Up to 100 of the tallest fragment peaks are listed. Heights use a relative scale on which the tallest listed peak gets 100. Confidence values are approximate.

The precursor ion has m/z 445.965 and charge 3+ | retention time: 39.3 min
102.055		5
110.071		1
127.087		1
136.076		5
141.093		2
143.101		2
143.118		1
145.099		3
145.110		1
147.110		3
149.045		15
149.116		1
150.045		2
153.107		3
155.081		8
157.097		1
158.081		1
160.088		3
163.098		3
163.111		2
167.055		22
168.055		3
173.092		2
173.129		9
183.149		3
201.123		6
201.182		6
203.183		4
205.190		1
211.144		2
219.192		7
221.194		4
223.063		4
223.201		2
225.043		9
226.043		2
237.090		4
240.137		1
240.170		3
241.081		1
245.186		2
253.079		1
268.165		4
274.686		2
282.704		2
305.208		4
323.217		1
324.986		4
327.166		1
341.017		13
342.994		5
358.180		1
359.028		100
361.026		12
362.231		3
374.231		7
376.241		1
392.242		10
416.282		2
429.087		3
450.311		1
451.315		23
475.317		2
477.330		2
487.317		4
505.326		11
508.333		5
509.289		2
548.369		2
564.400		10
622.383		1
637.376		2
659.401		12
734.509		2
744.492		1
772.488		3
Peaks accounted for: 282.704 = y2^2; 392.242 = b1; 416.282 = y5^2; 451.315 = y1; 477.330 = a2; 487.317 = b2-H2O; 505.326 = b2; 564.400 = y2; 659.401 = b4; 734.509 = y4; 744.492 = a5; 772.488 = b5
ID: [iTRAQ8plex]-SIPGILK[iTRAQ8plex]
Assignment confidence: about even, 50%
Alternative assignments: [iTRAQ8plex]-SLPGLIK[iTRAQ8plex] - about even, 50%
I/L variants: identical fragment masses.

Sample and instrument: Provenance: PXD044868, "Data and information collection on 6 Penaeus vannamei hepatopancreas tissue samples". The sample was obtained from Penaeus vannamei. Sample details: material: hepatopancreas; treatment: white spot syndrome virus infection; time: 12 h post infection. The protein sample was treated with trypsin for digestion. The measurements were made on Q Exactive HF.